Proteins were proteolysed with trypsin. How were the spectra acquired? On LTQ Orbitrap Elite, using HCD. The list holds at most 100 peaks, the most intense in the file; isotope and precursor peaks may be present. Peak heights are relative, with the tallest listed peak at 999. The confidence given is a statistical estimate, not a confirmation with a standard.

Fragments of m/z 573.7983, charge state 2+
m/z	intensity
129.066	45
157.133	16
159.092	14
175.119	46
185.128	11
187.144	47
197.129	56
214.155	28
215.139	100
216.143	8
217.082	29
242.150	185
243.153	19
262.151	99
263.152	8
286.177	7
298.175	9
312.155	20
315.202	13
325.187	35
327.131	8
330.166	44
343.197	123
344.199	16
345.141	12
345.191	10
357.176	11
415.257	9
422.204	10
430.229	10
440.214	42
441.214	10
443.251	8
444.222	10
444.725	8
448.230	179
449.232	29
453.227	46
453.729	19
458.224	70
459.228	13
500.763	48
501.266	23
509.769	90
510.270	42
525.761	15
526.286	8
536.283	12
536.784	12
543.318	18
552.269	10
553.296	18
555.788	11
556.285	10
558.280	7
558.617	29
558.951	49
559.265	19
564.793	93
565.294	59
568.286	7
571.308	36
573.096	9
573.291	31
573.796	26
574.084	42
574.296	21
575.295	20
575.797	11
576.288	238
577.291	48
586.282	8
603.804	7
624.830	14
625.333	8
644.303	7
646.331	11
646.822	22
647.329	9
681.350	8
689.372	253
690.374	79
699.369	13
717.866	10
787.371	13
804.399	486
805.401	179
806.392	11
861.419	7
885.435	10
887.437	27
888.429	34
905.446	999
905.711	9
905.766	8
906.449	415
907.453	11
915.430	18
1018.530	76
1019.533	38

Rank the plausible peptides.
GAITDLQWSR (99%)

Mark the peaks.
y7+ (905.446) | y6+ (804.399) | y7+ M+1 (906.449) | y5+ (689.372) | y4+ (576.288) | b3+ (242.150) | y3+ (448.230) | y6+ M+1 (805.401) | b4+ (343.197) | internal IT (215.139) | y2+ (262.151) | precursor-H2O++ (564.793) | y8++ (509.769) | y5+ M+1 (690.374) | y8+ (1018.530) | b5+ (458.224) | precursor-H2O++ M+1 (565.294) | internal IT-H2O (197.129) | y4+ M+1 (577.291) | y8-H2O++ (500.763) | internal IT-CO (187.144) | y1+ (175.119) | y7++ (453.227) | b2+ (129.066) | internal ITD (330.166) | b5-H2O+ (440.214) | y8++ M+1 (510.270) | y8+ M+1 (1019.533) | b6+ (571.308) | b4-H2O+ (325.187) | y3+ M+1 (449.232) | internal TD (217.082) | a3+ (214.155) | y7-H2O+ (887.437) | precursor++ (573.796) | y8-H2O++ M+1 (501.266) | precursor++ M+1 (574.296) | internal ITD-H2O (312.155) | y7++ M+1 (453.729) | b3+ M+1 (243.153) | y4-NH3+ (559.265) | b6-H2O+ (553.296) | internal AI-CO (157.133) | b4+ M+1 (344.199) | imm(W) (159.092) | a4+ (315.202) | b5+ M+1 (459.228) | b7+ (699.369) | y6-NH3+ (787.371) | y9-H2O++ M+1 (536.784) | y9-H2O++ (536.283) | internal DLQ (357.176) | y7+ M+2 (907.453) | internal AI (185.128) | a5+ (430.229) | y5++ (345.191) | y7-H2O++ (444.222) | b5-H2O+ M+1 (441.214) | internal IT M+1 (216.143) | internal ITDL (443.251) | y7-H2O++ M+1 (444.725) | b7-H2O+ (681.350) | y2+ M+1 (263.152) | y4-H2O+ (558.280) | internal AIT (286.177)

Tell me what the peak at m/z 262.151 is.
That's y2+ at m/z 262.151, in other words the last 2 residues (SR), charge 1+.

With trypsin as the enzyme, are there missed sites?
Zero.